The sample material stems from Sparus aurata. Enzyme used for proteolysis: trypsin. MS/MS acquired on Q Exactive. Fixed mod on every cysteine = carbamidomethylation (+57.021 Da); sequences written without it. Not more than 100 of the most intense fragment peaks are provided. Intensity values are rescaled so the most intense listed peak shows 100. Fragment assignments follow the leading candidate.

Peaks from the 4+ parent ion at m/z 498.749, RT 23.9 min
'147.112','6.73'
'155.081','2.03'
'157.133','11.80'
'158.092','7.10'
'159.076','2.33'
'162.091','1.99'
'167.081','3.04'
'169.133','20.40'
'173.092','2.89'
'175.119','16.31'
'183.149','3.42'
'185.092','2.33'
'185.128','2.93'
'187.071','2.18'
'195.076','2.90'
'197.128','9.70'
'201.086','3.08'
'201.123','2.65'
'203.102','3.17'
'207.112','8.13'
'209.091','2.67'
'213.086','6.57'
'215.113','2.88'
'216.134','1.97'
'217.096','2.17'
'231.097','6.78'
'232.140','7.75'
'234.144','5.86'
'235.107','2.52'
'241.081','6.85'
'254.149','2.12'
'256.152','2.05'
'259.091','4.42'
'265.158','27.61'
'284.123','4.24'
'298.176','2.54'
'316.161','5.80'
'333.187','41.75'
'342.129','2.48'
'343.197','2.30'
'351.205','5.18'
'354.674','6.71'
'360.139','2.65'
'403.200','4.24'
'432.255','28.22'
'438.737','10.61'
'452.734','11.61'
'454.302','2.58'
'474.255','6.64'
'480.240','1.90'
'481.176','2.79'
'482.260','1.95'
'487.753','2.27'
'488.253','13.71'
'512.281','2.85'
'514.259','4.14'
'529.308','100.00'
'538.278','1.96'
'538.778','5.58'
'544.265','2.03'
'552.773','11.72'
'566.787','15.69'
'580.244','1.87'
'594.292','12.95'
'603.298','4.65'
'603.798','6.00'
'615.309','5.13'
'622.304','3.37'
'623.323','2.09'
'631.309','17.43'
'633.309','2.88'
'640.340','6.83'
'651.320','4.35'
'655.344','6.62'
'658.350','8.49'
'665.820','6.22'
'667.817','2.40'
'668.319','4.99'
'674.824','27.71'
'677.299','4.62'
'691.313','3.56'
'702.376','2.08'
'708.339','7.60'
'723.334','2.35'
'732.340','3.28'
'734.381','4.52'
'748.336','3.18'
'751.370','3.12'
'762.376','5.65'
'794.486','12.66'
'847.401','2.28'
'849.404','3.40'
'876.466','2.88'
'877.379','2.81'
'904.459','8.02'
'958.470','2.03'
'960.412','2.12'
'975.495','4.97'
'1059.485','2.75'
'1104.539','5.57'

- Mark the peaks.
  y1 at 175.119; y2 at 232.140; y3 at 333.187; y4 at 432.255; y5 at 529.308; y5++ at 265.158; y6 at 658.350; y11++ at 594.292; b3 at 343.197; b5 at 514.259; b6 at 651.320; b7 at 708.339; b7++ at 354.674; b8++ at 403.200; b9 at 904.459; b9++ at 452.734; b10 at 975.495; b10++ at 488.253; b11 at 1104.539; b11++ at 552.773; b12++ at 603.298; b13++ at 667.817; b14++ at 732.340; y1-NH3 at 158.092; y2-NH3 at 215.113; y3-NH3 at 316.161; y5-NH3 at 512.281; y5-H2O++ at 256.152; y6-H2O at 640.340; b6-H2O at 633.309; b7-NH3 at 691.313; b10-NH3 at 958.470; b11-NH3++ at 544.265; b14-H2O++ at 723.334; a6 at 623.323; a9 at 876.466; GP internal at 155.081; TG internal at 159.076; PV-CO internal at 169.133; AE-CO internal at 173.092; PV internal at 197.128; AE internal at 201.086; VT internal at 201.123; ET-CO internal at 203.102; ET-H2O internal at 213.086; ET internal at 231.097; EE-H2O internal at 241.081; GPV internal at 254.149; EE internal at 259.091; PVT internal at 298.176; ETE-H2O internal at 342.129; ETE internal at 360.139; b12++ isotope at 603.798

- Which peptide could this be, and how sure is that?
    KVN[Deamidated]GNHGPVAETEEPVTGR (prob. 90%)

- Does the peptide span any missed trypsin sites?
  n = 1; after K1.

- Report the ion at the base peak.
  At m/z 529.308 the ion is y5, which denotes the last 5 residues (PVTGR), charge 1+.

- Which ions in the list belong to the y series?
  y1, y2, y3, y4, y5, y6 and y11.

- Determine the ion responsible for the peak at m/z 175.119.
  You are looking at y1 at m/z 175.119, which corresponds to the last residue (R), charge 1+.